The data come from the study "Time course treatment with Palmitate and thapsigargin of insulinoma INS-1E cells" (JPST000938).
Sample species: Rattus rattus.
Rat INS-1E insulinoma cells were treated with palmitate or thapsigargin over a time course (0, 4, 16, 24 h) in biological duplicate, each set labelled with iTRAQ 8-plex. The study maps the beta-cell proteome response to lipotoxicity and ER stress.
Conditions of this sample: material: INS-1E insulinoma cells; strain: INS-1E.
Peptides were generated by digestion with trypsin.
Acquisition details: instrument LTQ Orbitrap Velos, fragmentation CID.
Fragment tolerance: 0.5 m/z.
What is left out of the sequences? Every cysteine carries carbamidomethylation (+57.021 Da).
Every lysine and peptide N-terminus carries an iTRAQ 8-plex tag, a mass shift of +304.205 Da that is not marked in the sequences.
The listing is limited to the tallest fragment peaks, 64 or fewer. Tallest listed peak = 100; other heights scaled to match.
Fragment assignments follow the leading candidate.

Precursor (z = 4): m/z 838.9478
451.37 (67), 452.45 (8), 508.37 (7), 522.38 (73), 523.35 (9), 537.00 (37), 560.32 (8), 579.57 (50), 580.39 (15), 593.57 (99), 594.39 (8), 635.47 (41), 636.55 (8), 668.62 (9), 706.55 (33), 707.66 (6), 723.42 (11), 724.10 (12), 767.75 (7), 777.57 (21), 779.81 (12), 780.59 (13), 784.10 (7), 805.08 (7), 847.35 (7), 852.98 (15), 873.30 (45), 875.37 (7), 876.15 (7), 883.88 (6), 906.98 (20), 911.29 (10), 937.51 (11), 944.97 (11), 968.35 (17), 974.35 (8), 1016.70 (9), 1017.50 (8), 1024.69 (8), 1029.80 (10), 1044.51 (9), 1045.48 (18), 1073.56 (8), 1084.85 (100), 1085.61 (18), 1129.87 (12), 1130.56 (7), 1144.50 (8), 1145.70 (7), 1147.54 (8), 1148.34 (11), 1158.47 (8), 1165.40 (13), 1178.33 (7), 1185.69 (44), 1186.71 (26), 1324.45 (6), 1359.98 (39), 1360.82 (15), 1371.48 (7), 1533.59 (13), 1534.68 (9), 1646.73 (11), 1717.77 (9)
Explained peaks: y1 at 451.37 | y1 13C at 452.45 | b6++ at 508.37 | y2 at 522.38 | y2 13C at 523.35 | b7++ at 537.00 | b8++ at 593.57 | y3 at 635.47 | y3 13C at 636.55 | b3 at 668.62 | y4 at 706.55 | y4 13C at 707.66 | b10++ at 723.42 | y5 at 777.57 | y13++ at 805.08 | b13++ at 873.30 | y6 at 937.51 | y7 at 1024.69 | b16++ at 1029.80 | y18++ at 1084.85 | b18++ at 1129.87 | b19++ at 1165.40 | b8 at 1185.69 | b8 13C at 1186.71 | b22++ at 1324.45 | b23++ at 1359.98
Sequences that fit:
* HLLSLM[Oxidation]GIPYLDAPSEAEASCAALAK | 0.99
Mods: oxidation on M6 | Formula: C134[13C]14H242N36[15N]2O45S2 | Calculated monoisotopic mass: 3351.7668 Da | Bonds covered: 15 of 25 | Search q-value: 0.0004 | Protein match: Flap endonuclease 1 (Fen1, Q5XIP6) | Position in protein: 143-168 | Stretches of unproven order: H1-L3, S4-M6, P9-Y10, L11-A13, P14-E16, A17-E18